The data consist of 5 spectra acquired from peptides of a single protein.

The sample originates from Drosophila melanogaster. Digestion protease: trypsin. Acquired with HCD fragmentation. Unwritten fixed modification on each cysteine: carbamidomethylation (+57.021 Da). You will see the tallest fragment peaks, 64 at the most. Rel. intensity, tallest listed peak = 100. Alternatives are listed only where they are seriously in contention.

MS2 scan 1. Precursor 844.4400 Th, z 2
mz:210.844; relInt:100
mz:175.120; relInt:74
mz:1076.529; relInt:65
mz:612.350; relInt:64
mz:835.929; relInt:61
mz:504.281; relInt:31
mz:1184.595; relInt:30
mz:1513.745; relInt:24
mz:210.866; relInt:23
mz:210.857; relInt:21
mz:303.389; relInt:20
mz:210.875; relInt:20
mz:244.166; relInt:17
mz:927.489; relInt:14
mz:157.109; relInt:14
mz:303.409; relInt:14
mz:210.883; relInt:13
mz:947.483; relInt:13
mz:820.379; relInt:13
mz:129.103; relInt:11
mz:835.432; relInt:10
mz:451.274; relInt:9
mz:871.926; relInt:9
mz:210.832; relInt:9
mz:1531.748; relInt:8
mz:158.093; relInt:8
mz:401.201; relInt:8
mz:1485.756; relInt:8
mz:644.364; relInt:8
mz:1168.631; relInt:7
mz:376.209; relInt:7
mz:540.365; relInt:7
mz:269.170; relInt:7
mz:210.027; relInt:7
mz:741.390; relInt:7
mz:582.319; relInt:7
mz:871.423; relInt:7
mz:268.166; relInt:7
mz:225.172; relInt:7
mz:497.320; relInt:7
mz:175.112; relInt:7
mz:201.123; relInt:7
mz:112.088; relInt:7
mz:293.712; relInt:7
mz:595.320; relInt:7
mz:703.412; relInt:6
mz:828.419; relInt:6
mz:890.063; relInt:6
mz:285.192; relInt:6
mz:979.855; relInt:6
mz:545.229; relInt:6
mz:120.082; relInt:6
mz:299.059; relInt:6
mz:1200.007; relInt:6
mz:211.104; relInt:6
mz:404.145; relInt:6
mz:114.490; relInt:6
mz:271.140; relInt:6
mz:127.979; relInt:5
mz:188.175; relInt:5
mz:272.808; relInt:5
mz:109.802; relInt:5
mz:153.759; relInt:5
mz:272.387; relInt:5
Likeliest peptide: RIINDESVQESLER, near certain, 99%
Peak identities:
112.088  R-NH3 immonium
157.109  y1-H2O
158.093  y1-NH3
175.120  y1
201.123  int(SL)
497.320  b4
504.281  y4
595.320  b5-NH3
612.350  b5
741.390  b6
828.419  b7
835.432  prec-H2O++
835.929  prec-NH3++
927.489  b8
947.483  y8
1076.529  y9
1184.595  b10
1485.756  a13
1513.745  b13
1531.748  y13

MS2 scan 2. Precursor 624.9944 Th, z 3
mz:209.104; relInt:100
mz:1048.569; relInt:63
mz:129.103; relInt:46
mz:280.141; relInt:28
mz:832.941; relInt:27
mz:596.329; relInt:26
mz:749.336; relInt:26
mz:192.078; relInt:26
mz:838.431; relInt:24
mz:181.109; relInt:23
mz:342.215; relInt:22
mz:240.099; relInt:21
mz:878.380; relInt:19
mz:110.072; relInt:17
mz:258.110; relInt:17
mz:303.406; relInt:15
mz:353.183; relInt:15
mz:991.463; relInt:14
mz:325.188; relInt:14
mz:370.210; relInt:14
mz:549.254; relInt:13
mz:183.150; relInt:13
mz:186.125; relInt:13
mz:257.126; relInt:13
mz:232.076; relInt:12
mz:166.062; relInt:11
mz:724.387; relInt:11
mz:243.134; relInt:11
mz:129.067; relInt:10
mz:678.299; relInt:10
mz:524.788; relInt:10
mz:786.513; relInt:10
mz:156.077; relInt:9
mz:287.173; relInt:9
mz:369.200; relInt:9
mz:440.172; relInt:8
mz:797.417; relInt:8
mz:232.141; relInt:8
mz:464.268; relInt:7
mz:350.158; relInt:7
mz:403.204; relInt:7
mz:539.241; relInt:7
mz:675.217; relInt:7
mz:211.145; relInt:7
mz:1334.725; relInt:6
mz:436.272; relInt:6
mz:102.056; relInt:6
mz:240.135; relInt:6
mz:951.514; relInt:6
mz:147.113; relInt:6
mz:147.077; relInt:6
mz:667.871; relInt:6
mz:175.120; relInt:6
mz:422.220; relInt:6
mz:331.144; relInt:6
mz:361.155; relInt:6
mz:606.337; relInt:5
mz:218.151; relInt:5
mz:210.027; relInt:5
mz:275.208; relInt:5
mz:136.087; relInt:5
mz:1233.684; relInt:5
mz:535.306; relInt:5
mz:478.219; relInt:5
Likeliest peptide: AHACVTGKPINQGGIHGR, near certain, 99%
Peak identities:
110.072  H immonium
175.120  y1
181.109  a2
183.150  int(PI-CO)
186.125  int(GK)
209.104  b2
211.145  int(PI)
232.076  int(AC)
232.141  y2
280.141  b3
287.173  int(TGK)
325.188  int(PIN)
331.144  int(ACV)
361.155  int(CVT)
369.200  y3
440.172  b4
524.788  y10++
539.241  b5
596.329  y6
667.871  y13++
724.387  y7
797.417  y15++
832.941  y16++
838.431  y8
951.514  y9
1048.569  y10
1233.684  y12
1334.725  y13

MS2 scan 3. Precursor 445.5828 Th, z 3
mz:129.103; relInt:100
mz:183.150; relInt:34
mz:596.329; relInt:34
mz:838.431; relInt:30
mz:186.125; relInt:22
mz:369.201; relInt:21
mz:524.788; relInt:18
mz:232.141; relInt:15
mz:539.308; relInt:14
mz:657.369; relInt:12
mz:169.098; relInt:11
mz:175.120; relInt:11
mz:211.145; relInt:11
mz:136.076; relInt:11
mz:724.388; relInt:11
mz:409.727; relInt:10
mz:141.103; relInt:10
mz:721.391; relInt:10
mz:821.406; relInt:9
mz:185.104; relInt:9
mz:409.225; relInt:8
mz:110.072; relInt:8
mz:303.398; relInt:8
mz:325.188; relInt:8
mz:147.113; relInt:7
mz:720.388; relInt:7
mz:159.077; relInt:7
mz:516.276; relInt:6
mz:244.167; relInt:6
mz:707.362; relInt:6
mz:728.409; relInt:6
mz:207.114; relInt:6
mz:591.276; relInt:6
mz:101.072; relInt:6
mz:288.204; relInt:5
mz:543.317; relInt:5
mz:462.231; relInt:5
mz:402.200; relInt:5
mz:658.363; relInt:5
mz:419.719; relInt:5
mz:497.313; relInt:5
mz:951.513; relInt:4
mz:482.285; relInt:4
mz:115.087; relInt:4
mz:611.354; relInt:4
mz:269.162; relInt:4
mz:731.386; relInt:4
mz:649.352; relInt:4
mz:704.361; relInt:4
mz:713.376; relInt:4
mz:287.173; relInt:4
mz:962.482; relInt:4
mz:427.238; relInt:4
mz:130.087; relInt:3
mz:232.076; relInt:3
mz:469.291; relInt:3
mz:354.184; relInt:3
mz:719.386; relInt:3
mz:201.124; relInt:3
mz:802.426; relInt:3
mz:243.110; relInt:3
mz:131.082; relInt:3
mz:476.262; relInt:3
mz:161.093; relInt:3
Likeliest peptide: TGKPINQGGIHGR, near certain, 99%
Peak identities:
101.072  Q immonium
110.072  H immonium
131.082  a2
159.077  b2
175.120  y1
183.150  int(PI-CO)
185.104  y3++
186.125  int(GK)
211.145  int(PI)
232.141  y2
243.110  int(NQ)
269.162  b3-H2O
287.173  b3
325.188  int(PIN)
354.184  y7-NH3++
369.201  y3
419.719  y8++
476.262  y9++
482.285  y4
497.313  b5
516.276  y10-NH3++
524.788  y10++
539.308  y5
596.329  y6
611.354  b6
707.362  y7-NH3
724.388  y7
821.406  y8-NH3
838.431  y8
951.513  y9

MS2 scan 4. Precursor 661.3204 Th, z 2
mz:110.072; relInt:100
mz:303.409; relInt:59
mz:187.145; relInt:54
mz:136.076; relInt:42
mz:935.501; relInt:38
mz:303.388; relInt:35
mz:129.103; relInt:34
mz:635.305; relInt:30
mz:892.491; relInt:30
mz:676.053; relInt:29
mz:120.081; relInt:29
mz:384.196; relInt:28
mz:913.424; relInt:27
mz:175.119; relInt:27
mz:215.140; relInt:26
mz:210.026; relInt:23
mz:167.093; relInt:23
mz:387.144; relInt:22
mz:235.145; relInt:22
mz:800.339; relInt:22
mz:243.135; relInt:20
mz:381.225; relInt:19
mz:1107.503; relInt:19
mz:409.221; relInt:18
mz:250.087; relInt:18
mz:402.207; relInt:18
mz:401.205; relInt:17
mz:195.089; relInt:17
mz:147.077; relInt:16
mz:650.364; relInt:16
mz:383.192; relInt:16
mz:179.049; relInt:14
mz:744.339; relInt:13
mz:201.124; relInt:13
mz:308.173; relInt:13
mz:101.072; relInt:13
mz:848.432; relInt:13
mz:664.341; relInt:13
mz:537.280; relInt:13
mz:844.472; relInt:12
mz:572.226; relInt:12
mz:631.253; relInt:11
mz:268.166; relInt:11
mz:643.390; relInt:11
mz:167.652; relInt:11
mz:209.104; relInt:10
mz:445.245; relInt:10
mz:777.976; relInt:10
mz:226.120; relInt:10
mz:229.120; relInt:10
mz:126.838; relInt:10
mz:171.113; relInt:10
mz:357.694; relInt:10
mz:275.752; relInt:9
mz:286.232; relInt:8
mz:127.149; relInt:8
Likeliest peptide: TIGHLDINAHAC, near certain, 99%
Peak identities:
110.072  H immonium
179.049  y1
187.145  a2
215.140  b2
250.087  y2
308.173  int(IGH)
381.225  a4
387.144  y3
409.221  b4
572.226  y5
800.339  y7
913.424  y8
935.501  b9
1107.503  y10

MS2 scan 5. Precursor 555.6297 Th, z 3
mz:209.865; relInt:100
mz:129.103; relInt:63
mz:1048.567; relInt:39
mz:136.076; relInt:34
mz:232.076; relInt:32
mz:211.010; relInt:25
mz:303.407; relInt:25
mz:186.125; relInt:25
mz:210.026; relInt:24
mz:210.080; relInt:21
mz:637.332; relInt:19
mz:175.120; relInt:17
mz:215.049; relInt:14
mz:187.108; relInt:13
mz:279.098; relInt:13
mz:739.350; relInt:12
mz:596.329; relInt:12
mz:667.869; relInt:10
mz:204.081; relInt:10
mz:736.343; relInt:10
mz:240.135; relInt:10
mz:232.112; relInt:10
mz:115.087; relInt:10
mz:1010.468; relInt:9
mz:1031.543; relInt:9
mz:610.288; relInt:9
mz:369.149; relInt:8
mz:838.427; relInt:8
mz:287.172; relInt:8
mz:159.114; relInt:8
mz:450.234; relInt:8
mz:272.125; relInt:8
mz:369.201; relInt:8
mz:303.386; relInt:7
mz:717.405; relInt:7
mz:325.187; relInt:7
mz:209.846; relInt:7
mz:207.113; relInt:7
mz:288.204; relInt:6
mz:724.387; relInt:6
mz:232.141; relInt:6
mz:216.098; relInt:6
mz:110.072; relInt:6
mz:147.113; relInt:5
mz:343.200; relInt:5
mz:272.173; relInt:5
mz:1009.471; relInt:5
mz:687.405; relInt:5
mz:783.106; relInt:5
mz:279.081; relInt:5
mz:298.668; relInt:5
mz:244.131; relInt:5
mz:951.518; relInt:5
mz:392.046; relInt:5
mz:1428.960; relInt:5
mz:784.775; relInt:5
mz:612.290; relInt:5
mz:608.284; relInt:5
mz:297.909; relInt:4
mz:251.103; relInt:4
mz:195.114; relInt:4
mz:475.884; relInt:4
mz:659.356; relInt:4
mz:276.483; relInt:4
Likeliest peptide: ACVTGKPINQGGIHGR, near certain, 99%
Peak identities:
110.072  H immonium
175.120  y1
204.081  a2
232.076  b2
232.141  y2
287.172  int(TGK)
298.668  y6++
325.187  int(PIN)
369.201  y3
596.329  y6
659.356  y13-NH3++
667.869  y13++
717.405  y14++
724.387  y7
838.427  y8
951.518  y9
1031.543  y10-NH3
1048.567  y10

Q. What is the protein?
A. Glutamate dehydrogenase, mitochondrial (Gdh, P54385).

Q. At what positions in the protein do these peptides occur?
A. TIGHLDINAHAC (234-245), AHACVTGKPINQGGIHGR (242-259), ACVTGKPINQGGIHGR (244-259), TGKPINQGGIHGR (247-259), RIINDESVQESLER (468-481).

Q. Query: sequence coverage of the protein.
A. Coverage = 40/562 residues = 7%.